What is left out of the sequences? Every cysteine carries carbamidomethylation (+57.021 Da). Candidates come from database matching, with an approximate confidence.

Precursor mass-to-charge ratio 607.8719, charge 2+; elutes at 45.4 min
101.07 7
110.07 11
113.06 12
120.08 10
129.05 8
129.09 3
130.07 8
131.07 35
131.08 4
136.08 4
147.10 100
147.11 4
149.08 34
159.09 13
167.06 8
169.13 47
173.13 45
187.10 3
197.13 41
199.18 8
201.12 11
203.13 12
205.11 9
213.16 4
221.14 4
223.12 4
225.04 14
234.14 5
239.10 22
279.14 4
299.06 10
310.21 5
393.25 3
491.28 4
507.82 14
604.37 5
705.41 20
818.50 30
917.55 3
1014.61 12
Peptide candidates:
1) TVPVITLGSISK: 99%
Modified residues: none
Explained intensity: 26%
Cleavages seen: 8 of 11
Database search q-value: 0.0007
Neutral mass: 1213.729 Da
What each peak is:
147.11 → y1
173.13 → a2
201.12 → b2
234.14 → y2
310.21 → PVI internal
491.28 → y5
507.82 → y10 2+
604.37 → y6
705.41 → y7
818.50 → y8
917.55 → y9
1014.61 → y10

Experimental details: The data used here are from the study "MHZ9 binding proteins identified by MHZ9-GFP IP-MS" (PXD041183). The analysed material came from Oryza sativa. Conditions of this sample: material: etiolated seedlings; treatment: ethylene; dose: 10 μL/L; time: 8 h ethylene, 2-day-old seedlings; extract: GFP-Trap immunoprecipitation. The protease used was trypsin. The mass spectrometer used for acquisition was Q Exactive.